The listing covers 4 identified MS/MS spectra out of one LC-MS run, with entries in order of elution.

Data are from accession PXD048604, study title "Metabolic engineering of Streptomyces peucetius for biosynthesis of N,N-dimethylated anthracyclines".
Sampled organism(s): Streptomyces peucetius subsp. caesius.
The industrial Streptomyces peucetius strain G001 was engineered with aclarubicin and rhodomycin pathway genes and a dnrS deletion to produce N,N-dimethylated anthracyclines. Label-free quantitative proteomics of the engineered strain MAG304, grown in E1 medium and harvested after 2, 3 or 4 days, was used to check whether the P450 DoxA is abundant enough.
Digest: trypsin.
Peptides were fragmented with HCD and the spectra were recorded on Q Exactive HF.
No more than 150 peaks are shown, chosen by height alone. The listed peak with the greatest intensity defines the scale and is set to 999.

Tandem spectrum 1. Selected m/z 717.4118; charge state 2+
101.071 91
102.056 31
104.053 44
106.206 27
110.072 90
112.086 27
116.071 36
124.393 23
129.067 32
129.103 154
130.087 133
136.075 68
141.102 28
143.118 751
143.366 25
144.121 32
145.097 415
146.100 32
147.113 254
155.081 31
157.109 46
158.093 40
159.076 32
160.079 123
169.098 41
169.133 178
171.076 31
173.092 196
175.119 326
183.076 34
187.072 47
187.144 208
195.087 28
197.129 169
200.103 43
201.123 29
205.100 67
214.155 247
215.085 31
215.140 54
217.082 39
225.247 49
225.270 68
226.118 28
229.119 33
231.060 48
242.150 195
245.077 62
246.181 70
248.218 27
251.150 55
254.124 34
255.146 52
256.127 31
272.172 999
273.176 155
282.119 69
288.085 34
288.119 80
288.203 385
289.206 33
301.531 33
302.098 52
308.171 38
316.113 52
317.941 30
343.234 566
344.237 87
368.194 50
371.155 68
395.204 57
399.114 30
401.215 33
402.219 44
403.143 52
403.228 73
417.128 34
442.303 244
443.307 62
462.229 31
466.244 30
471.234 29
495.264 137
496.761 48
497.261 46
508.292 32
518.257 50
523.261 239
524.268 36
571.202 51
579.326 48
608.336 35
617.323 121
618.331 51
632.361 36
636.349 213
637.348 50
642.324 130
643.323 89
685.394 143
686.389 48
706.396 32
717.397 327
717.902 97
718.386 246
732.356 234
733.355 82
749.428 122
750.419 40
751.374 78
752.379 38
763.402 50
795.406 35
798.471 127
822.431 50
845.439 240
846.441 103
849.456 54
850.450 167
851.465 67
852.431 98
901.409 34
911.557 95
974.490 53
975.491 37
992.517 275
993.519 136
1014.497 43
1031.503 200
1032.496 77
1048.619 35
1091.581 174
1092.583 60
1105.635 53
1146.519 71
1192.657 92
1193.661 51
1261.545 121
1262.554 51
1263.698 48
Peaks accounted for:
147.113 → y1
246.181 → y2
343.234 → y3
442.303 → y4
685.394 → y7
798.471 → y8
911.557 → y9
1048.619 → y10
1105.635 → y11
1192.657 → y12
1263.698 → y13
632.361 → y13^2
242.150 → b2
523.261 → b5
636.349 → b6
749.428 → b7
992.517 → b10
496.761 → b10^2
1091.581 → b11
129.103 → y1-H2O
130.087 → y1-NH3
368.194 → b4-H2O
143.118 → a1
214.155 → a2
495.264 → a5
282.119 → internal SGH
308.171 → internal GHL
395.204 → internal SGHL
110.072 → immonium H
144.121 → a1 M+1
344.237 → y3 M+1
443.307 → y4 M+1
497.261 → b10^2 M+1
524.268 → b5 M+1
637.348 → b6 M+1
993.519 → b10 M+1
1092.583 → b11 M+1
1193.661 → y12 M+1
Possible peptides:
1. [Carbamidomethyl]-IASGHLLGADVPVK (probable, 90%)

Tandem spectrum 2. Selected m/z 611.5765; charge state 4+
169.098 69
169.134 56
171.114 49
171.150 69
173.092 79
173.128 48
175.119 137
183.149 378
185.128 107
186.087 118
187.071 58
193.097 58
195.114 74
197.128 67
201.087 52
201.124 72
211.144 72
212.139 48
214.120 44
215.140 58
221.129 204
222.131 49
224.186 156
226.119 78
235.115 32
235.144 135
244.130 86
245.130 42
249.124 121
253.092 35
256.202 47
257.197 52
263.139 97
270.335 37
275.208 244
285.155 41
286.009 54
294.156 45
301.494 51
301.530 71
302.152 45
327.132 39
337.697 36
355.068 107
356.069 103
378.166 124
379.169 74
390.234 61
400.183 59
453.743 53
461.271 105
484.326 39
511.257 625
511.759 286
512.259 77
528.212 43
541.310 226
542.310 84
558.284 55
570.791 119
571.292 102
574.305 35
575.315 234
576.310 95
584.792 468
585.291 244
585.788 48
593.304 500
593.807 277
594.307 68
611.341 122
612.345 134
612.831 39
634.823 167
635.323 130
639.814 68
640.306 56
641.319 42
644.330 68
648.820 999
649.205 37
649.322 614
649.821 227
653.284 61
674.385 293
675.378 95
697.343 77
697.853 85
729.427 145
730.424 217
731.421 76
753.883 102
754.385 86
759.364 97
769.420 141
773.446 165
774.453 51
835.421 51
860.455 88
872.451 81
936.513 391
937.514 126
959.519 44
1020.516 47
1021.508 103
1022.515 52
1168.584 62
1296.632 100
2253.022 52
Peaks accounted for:
275.208 → y2
390.234 → y3
461.271 → y4
575.315 → y5
674.385 → y6
337.697 → y6^2
773.446 → y7
936.513 → y8
541.310 → b5
769.420 → b7
453.743 → b8^2
1021.508 → b9
511.257 → b9^2
1168.584 → b10
584.792 → b10^2
1296.632 → b11
648.820 → b11^2
697.343 → b12^2
753.883 → b13^2
835.421 → b14^2
257.197 → y2-H2O
558.284 → y5-NH3
639.814 → b11-H2O^2
640.306 → b11-NH3^2
171.114 → internal LG
183.149 → internal PI-CO
186.087 → internal NA
187.071 → internal AD
211.144 → internal PI
214.120 → internal VN
226.119 → internal QP
235.144 → internal YV-CO
244.130 → internal DK
253.092 → internal HD
263.139 → internal YV
285.155 → internal VNA
400.183 → internal VNAD
511.759 → b9^2 M+1
512.259 → b9^2 M+2
542.310 → b5 M+1
585.291 → b10^2 M+1
585.788 → b10^2 M+2
649.322 → b11^2 M+1
649.821 → b11^2 M+2
754.385 → b13^2 M+1
774.453 → y7 M+1
937.514 → y8 M+1
1022.515 → b9 M+1
Possible peptides:
1. RLGVDVEHDFQPIYVVNADKK via the M+1 peak (confident, 99%)

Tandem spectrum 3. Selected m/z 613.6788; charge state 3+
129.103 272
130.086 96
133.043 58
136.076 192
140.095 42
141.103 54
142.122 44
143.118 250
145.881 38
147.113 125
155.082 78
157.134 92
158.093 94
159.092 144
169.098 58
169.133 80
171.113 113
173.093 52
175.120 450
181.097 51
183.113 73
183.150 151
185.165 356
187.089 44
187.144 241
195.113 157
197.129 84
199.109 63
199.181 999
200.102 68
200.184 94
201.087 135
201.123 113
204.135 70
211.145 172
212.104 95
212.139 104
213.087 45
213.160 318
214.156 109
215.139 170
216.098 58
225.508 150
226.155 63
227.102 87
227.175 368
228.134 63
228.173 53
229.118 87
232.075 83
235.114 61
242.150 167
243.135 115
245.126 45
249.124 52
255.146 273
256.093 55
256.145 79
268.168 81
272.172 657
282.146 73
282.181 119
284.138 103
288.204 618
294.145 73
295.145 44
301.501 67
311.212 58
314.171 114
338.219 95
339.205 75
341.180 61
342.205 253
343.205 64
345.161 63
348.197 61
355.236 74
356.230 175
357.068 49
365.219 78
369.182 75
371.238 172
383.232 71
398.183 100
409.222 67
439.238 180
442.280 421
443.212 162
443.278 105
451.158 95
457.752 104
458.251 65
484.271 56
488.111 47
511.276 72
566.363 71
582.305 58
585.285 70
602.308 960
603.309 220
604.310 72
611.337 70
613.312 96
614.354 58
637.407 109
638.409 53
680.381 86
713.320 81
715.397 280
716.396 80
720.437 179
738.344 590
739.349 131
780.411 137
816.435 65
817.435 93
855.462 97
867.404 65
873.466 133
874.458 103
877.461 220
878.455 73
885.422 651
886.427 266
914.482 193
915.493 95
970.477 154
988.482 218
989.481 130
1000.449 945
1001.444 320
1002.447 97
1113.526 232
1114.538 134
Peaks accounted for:
175.120 → y1
272.172 → y2
371.238 → y3
442.280 → y4
602.308 → y5
715.397 → y6
816.435 → y7
873.466 → y8
988.482 → y9
228.173 → b2
356.230 → b3
566.363 → b5
637.407 → b6
158.093 → y1-NH3
255.146 → y2-NH3
585.285 → y5-NH3
855.462 → y8-H2O
970.477 → y9-H2O
211.145 → b2-NH3
338.219 → b3-H2O
339.205 → b3-NH3
720.437 → b7-H2O
268.168 → internal AVP
282.181 → internal PLA
345.161 → internal LC[Carbamidomethyl]A
383.232 → internal PLAT
611.337 → internal PLATLN[Deamidated]
133.043 → immonium C(cam)
603.309 → y5 M+1
604.310 → y5 M+2
638.409 → b6 M+1
716.396 → y6 M+1
989.481 → y9 M+1
Possible peptides:
1. KVQPLATLN[Deamidated]GTLC[Carbamidomethyl]AVPR (probable, 90%)

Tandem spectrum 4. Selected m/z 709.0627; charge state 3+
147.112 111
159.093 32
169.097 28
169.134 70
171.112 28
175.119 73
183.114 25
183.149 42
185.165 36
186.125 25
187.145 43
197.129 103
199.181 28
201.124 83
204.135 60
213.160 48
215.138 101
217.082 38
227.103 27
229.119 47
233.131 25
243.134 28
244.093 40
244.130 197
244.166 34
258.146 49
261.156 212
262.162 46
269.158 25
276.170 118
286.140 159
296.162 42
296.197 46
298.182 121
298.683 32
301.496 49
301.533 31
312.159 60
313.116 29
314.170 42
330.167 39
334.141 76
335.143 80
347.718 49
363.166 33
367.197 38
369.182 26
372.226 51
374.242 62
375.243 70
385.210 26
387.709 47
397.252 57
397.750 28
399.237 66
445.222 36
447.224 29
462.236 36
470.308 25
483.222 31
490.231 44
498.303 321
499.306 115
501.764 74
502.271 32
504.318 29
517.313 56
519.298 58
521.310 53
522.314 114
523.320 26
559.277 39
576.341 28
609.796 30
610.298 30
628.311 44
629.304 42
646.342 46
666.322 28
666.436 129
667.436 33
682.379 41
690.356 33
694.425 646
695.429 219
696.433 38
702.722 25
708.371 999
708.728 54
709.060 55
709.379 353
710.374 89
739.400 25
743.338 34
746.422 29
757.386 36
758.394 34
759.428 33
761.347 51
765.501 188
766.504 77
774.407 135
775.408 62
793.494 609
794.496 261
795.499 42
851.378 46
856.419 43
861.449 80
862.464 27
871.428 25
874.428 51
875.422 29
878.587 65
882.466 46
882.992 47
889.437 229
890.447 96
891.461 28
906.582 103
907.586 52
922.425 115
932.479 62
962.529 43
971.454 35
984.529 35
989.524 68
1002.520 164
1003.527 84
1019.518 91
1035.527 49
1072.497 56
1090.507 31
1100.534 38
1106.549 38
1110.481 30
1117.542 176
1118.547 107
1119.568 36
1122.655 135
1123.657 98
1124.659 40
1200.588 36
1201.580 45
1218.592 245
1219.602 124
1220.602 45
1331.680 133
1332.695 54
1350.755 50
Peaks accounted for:
147.112 → y1
517.313 → y4
646.342 → y5
774.407 → y6
387.709 → y6^2
889.437 → y7
445.222 → y7^2
1002.520 → y8
501.764 → y8^2
1117.542 → y9
559.277 → y9^2
1218.592 → y10
609.796 → y10^2
1331.680 → y11
984.529 → y17^2
399.237 → b3
498.303 → b4
298.182 → b5^2
694.425 → b6
347.718 → b6^2
793.494 → b7
397.252 → b7^2
906.582 → b8
504.318 → b9^2
1122.655 → b10
1350.755 → b12
989.524 → b17^2
244.130 → y2-H2O
757.386 → y6-NH3
871.428 → y7-H2O
1100.534 → y9-NH3
1200.588 → y10-H2O
1201.580 → y10-NH3
470.308 → a4
765.501 → a7
878.587 → a8
702.722 → parent-H2O^3
708.728 → parent^3
169.134 → internal VP-CO
185.165 → internal VL-CO
187.145 → internal LT-CO
197.129 → internal VP
201.124 → internal EV-CO
213.160 → internal VL
215.138 → internal LT
217.082 → internal TD
229.119 → internal EV
243.134 → internal LE
244.093 → internal DQ
296.197 → internal VPV
330.167 → internal LTD
298.683 → b5^2 M+1
397.750 → b7^2 M+1
499.306 → b4 M+1
610.298 → y10^2 M+1
695.429 → b6 M+1
696.433 → b6 M+2
709.060 → parent^3 M+1
758.394 → y6-NH3 M+1
766.504 → a7 M+1
775.408 → y6 M+1
794.496 → b7 M+1
795.499 → b7 M+2
890.447 → y7 M+1
907.586 → b8 M+1
1003.527 → y8 M+1
1118.547 → y9 M+1
1123.657 → b10 M+1
1124.659 → b10 M+2
1219.602 → y10 M+1
1220.602 → y10 M+2
1332.695 → y11 M+1
Possible peptides:
1. RLEVPVVLTDIDQERVDK via the M+1 peak (confident, 99%)